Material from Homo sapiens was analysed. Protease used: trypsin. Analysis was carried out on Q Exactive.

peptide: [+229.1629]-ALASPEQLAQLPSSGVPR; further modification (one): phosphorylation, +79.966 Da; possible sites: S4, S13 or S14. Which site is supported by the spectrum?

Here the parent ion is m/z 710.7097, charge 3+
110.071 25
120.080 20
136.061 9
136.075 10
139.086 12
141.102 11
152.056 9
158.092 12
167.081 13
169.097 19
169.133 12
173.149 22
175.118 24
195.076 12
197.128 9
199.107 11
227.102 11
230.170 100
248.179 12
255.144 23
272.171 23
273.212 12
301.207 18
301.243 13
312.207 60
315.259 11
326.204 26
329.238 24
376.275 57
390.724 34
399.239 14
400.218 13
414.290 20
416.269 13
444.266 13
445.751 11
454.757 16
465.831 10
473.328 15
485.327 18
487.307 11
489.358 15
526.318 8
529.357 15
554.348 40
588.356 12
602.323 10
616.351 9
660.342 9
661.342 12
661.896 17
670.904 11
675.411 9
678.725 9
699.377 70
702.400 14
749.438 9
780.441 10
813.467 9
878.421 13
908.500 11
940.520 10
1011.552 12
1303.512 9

Site = S4; peptide = [+229.1629]-ALAS[+79.9663]PEQLAQLPSSGVPR. Agreement with y7 at 699.377, b6 at 878.421 and y10 at 1011.552 is found for S4 but not for S13. On the basis of y7 at 699.377, b6 at 878.421 and y10 at 1011.552, the site that fits is S4, not S14.

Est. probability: 99%
Fragment annotation:
y1 175.118
y2 272.171
y6 602.323
y7 699.377
y9 940.520
y10 1011.552
b1 301.207
b2 414.290
b3 485.327
b6 878.421
y1-17 158.092
y2-17 255.144
b4-98 554.348
b6-98 780.441
b7-98 908.500
a1 273.212
intact tag 230.170